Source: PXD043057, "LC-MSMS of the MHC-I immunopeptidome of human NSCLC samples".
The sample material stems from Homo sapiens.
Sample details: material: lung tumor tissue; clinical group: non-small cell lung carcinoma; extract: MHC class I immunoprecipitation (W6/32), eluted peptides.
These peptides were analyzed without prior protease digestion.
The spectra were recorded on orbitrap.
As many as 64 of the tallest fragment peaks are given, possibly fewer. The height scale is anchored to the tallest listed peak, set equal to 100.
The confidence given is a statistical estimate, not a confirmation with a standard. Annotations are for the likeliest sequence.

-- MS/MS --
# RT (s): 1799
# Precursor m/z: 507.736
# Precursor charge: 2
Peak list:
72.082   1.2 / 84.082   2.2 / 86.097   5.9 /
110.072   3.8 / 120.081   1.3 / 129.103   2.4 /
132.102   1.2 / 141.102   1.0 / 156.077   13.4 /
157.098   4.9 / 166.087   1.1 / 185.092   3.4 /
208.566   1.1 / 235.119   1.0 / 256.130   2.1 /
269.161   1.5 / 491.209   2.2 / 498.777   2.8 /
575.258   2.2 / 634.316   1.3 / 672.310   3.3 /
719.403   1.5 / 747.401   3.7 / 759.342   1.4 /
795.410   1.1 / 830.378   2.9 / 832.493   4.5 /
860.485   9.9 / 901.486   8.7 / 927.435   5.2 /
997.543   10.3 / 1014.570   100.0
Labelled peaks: 927.44 [y9] | 157.10 [a2] | 110.07 [imm. H] | 185.09 [b2] | 672.31 [y6] | 830.38 [y8] | 575.26 [y5] | 256.13 [b3] | 759.34 [y7] | 120.08 [imm. F] | 166.09 [y1]
Candidates, best first:
- SPASPHSQGF [high]
Modifications: none
Formula: C44H63N13O15
Cleavages seen: 6 of 9
Species: Homo sapiens